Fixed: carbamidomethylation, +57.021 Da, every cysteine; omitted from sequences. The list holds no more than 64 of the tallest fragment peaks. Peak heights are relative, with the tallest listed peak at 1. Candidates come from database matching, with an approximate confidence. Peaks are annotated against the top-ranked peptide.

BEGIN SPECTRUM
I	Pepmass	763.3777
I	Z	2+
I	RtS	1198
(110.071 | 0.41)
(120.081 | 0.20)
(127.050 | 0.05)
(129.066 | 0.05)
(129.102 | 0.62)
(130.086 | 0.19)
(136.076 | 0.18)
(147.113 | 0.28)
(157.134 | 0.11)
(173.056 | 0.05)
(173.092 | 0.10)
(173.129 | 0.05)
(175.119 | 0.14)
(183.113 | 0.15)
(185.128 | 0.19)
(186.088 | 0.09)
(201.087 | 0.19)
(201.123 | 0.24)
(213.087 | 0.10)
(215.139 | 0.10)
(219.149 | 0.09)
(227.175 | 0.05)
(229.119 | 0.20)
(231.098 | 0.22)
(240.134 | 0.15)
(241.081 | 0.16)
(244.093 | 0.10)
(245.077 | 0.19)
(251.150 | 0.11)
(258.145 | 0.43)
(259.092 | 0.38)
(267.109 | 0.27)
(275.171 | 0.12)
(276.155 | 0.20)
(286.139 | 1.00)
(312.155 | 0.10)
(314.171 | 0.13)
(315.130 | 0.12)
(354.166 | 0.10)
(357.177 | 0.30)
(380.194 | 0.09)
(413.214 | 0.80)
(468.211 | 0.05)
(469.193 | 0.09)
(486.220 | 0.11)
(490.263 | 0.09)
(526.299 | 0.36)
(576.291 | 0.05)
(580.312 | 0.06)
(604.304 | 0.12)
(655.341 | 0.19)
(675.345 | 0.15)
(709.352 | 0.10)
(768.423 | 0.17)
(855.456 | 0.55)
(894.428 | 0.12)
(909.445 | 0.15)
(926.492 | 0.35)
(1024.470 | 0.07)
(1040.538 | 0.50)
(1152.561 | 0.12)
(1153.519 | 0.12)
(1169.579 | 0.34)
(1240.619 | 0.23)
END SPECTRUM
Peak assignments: {"110.071": "immonium H", "129.102": "y1-H2O", "130.086": "y1-NH3", "147.113": "y1", "157.134": "int(LA-CO)", "173.056": "b2", "173.092": "int(AE-CO)", "173.129": "int(SL-CO)", "183.113": "int(SL-H2O)", "185.128": "int(LA)", "186.088": "int(NA)", "201.087": "int(AE)", "201.123": "int(SL)", "229.119": "int(DL)", "244.093": "int(EN)", "251.150": "int(IH)", "258.145": "a3", "267.109": "int(HE)", "276.155": "y2", "286.139": "b3", "314.171": "int(LAE)", "315.130": "int(AEN)", "357.177": "b4", "380.194": "int(EIH)", "413.214": "y3", "468.211": "b5-H2O", "486.220": "b5", "526.299": "y4", "576.291": "y10-H2O++", "655.341": "y5", "768.423": "y6", "855.456": "y7", "926.492": "y8", "1040.538": "y9", "1152.561": "y10-NH3", "1169.579": "y10", "1240.619": "y11"}
Call: GDLAENASLEIHEK
ID confidence: 99%
Next best: n/a
PTMs: none; Mass error: -0.8 ppm; Explained intensity: 73%; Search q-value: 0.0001; Protein match: FeS cluster assembly protein SufB (sufB, C7GG35); Location: 184-197; Species: Roseburia intestinalis; Stretches of unproven order: G1-D2
Probably mixed in: EELDEFSANSQQK, 2+, precursor 762.84. Ions: b2 259.092, y2 275.171, y4 490.263, y5 604.304, y6 675.345, y8 909.445, y10 1153.519

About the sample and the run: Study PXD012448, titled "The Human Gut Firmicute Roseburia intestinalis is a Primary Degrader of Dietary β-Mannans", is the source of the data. The sample is from Roseburia intestinalis L1-82. The study asks how the gut Firmicute Roseburia intestinalis degrades dietary β-mannans. Cultures grown on YCFA with glucose or acetylated galactoglucomannan (AcGGM) as sole carbon source were compared by label-free proteomics of gel-fractionated proteins. Experimental condition: strain: L1-82; genome: PRJNA30005; medium: YCFA with 0.5% glucose; time: mid-exponential phase. The peptides result from digestion with trypsin. Data were collected with HCD fragmentation on Q Exactive.